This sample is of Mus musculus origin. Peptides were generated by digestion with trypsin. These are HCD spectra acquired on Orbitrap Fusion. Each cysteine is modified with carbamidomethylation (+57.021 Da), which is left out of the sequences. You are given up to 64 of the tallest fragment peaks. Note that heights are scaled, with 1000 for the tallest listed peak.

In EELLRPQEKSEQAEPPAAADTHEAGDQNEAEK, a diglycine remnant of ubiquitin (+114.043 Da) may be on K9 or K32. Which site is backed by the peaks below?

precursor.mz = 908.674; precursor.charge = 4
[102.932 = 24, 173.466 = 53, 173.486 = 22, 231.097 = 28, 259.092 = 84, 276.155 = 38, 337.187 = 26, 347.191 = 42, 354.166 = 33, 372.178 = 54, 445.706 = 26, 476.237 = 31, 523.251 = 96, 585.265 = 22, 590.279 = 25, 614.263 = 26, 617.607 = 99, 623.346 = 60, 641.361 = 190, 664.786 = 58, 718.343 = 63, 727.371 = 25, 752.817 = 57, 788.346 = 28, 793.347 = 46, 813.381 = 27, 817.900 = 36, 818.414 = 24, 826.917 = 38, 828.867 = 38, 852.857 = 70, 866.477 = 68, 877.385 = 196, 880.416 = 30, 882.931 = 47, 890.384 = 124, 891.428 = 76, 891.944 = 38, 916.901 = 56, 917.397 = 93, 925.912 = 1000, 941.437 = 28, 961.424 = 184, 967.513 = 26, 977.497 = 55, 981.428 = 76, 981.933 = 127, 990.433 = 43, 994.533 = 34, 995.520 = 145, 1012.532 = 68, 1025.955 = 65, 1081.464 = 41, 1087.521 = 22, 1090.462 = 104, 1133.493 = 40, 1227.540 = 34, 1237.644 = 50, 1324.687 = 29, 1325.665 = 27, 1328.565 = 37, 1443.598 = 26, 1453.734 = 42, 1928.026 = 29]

So it is K9: EELLRPQEK(+114.04)SEQAEPPAAADTHEAGDQNEAEK. What is seen for y17++ at 877.385, y18++ at 925.912 and y9 at 961.424 fits K9 and does not fit K32.

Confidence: very strong
Assignments: 231.097 = a2 | 259.092 = b2 | 276.155 = y2 | 337.187 = internal PPAA | 347.191 = y3 | 354.166 = b3-H2O | 372.178 = b3 | 476.237 = y4 | 523.251 = internal PPAAAD | 585.265 = y17+++ | 590.279 = y5 | 614.263 = y11++ | 617.607 = y18+++ | 623.346 = b5-H2O | 641.361 = b5 | 664.786 = y12++ | 718.343 = y6 | 727.371 = b11++ | 793.347 = y15++ | 817.900 = b13-H2O++ | 818.414 = b13-NH3++ | 826.917 = b13++ | 828.867 = y16++ | 866.477 = b7 | 877.385 = y17++ | 882.931 = b14-NH3++ | 890.384 = y8 | 891.428 = b14++ | 916.901 = y18-H2O++ | 917.397 = y18-NH3++ | 925.912 = y18++ | 961.424 = y9 | 977.497 = b8-H2O | 981.428 = y19-H2O++ | 981.933 = y19-NH3++ | 990.433 = y19++ | 995.520 = b8 | 1025.955 = y20++ | 1081.464 = y21-NH3++ | 1087.521 = y29+++ | 1090.462 = y10 | 1227.540 = y11 | 1237.644 = b9 | 1324.687 = b10 | 1328.565 = y12 | 1443.598 = y13 | 1453.734 = b11